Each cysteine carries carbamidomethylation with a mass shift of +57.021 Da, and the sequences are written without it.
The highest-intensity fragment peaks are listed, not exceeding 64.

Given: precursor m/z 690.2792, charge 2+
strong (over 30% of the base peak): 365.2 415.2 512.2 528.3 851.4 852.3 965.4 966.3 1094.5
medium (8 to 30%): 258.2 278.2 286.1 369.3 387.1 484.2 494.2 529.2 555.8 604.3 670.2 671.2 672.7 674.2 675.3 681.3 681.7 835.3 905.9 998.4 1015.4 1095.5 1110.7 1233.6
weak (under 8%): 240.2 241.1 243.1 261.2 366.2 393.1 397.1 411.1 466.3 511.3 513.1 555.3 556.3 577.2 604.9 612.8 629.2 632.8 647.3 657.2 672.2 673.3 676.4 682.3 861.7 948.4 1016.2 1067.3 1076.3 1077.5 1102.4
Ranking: {"N[Deamidated]GLENYCYSMK": 0.99}
Modifications: deamidation on N1; Mass error: -6.9 ppm; Intensity explained: 69%; Stretches of unproven order: Y6-C7
Fragment matches: y(7)+ = 965.4, y(8)+ = 1094.5, y(6)+ = 851.4, y(3)+ = 365.2, y(4)+ = 528.3, y(7)+ isotope = 966.3, b(4)+ = 415.2, parent-H2O++ = 681.3, b(6)-NH3+ = 675.3, y(8)+ isotope = 1095.5, y(5)-NH3+ = 671.2, y(9)++ = 604.3, b(8)+ = 1015.4, y(5)-H2O+ = 670.2, b(7)-NH3+ = 835.3, b(3)+ = 286.1, a(3)+ = 258.2, y(2)+ = 278.2, a(4)+ = 387.1, b(8)-NH3+ = 998.4, b(10)+ = 1233.6, y(2)-NH3+ = 261.2, y(3)+ isotope = 366.2, b(4)-H2O+ = 397.1, b(6)-NH3+ isotope = 676.4, y(8)-NH3+ = 1077.5, y(5)-NH3+ isotope = 672.2, y(10)++ = 632.8, b(9)+ = 1102.4, b(8)+ isotope = 1016.2, y(7)-NH3+ = 948.4

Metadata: The sample is from Prymnesium parvum. Conditions of this sample: strain: 12B1; material: lyophilized cell pellet; extract: tryptic peptides (urea/SDS lysate). The proteins underwent trypsin digestion. Instrument: Orbitrap Fusion; fragmentation: CID. Fragment masses are of low resolution, good to about 0.5 m/z.